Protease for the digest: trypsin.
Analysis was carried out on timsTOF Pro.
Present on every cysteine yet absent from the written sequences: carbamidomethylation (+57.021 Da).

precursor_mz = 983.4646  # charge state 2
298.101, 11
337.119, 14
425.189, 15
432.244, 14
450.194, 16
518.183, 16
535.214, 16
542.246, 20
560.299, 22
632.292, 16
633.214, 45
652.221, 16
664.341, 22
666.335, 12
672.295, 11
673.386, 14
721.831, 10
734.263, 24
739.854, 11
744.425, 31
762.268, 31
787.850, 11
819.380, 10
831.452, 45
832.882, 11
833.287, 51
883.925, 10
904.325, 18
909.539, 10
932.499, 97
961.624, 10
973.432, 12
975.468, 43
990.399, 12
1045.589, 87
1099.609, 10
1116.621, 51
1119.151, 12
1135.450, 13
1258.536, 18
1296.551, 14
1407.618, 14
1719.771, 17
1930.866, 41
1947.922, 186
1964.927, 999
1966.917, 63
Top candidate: QADYGDEAALTSALQGVEK (0.99)
Modifications: none; Elemental formula: C83H132N22O33; Monoisotopic mass: 1964.9327 Da; Bonds covered: 10 of 18; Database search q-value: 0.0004; Measured neutral mass: 1964.915 Da; Order not fixed by the main ion series: Q1-A2, D3-G5, D6-A8, G16-K19
Annotation: 298.101 -> b3-NH3, 432.244 -> y4, 518.183 -> b5-NH3, 535.214 -> b5, 560.299 -> y5, 633.214 -> b6-NH3, 673.386 -> y6, 744.425 -> y7, 762.268 -> b7-NH3, 831.452 -> y8, 833.287 -> b8-NH3, 883.925 -> y17(2+), 904.325 -> b9-NH3, 932.499 -> y9, 1045.589 -> y10, 1099.609 -> y11-NH3, 1116.621 -> y11